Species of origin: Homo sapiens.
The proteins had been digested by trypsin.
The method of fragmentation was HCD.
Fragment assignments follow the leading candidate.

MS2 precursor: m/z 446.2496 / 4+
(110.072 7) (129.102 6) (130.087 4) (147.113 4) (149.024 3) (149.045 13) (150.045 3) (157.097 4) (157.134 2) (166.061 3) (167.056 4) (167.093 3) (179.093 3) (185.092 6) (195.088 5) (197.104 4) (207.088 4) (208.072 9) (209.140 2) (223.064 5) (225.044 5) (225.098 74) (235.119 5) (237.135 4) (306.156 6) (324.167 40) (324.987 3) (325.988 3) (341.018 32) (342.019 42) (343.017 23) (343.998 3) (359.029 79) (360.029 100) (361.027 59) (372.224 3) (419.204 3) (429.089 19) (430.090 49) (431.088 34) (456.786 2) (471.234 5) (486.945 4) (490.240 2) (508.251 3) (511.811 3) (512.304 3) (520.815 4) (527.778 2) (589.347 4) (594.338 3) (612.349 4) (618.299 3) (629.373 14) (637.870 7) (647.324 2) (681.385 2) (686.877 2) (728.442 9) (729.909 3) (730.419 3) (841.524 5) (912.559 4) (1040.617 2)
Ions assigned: [(147.11, "y1"), (372.22, "y3"), (629.37, "y5"), (728.44, "y6"), (841.52, "y7"), (912.56, "y8"), (456.79, "y8^2"), (1040.62, "y9"), (520.82, "y9^2"), (589.35, "y10^2"), (637.87, "y11^2"), (681.39, "y12^2"), (729.91, "y13^2"), (486.95, "y13^3"), (225.10, "b2"), (324.17, "b3"), (508.25, "b5"), (471.23, "b9^2"), (527.78, "b10^2"), (129.10, "y1-H2O"), (130.09, "y1-NH3"), (612.35, "y5-NH3"), (511.81, "y9-H2O^2"), (512.30, "y9-NH3^2"), (207.09, "b2-H2O"), (306.16, "b3-H2O"), (490.24, "b5-H2O"), (197.10, "a2"), (419.20, "int PSPH"), (618.30, "int PSPHQA"), (110.07, "imm(H)")]
Assignment: SHVPSPHQALVTRPQK
Certainty: very strong, 99%
Other candidates: -
Molecular formula: C78H128N26O22 | Calculated monoisotopic mass: 1780.9696 Da | Explained intensity: 31% | Protein: Adrenocortical dysplasia protein homolog (ACD, Q96AP0) | Location: 352-367 | Organism: Homo sapiens | Measured neutral mass: 1780.969 Da